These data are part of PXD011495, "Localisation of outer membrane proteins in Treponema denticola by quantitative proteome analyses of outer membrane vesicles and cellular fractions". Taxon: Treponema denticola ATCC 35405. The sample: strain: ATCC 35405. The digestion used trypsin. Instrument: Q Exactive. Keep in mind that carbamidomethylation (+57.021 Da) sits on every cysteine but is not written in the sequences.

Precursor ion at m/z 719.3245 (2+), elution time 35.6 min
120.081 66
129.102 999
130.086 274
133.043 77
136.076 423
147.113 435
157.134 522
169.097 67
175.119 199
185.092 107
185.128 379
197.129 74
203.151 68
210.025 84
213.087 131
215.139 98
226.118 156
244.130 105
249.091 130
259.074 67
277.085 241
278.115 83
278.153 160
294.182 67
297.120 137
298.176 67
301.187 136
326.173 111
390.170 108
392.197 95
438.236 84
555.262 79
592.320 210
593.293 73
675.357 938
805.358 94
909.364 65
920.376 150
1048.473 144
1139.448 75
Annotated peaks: 147.11 = y1 +K, 278.15 = y2 +M, 392.20 = y3 +N, 555.26 = y4 +Y, 805.36 = y6 +SY, 920.38 = y7 +D, 1048.47 = y8 +K, 277.09 = b2 +M(+15.99)E, 390.17 = b3 +I, 129.10 = y1-H2O, 130.09 = y1-NH3, 213.09 = b2-CH4SO, 259.07 = b2-H2O, 326.17 = b3-CH4SO, 249.09 = a2, 136.08 = imm. Y
Putative peptide: M(+15.99)EIKDSYYNMK - 99%
Modified residues: oxidation on M1; Precursor error: +2.0 ppm; Bonds covered: 8 of 10; Protein's organism: Treponema denticola; Precursor neutral mass: 1436.634 Da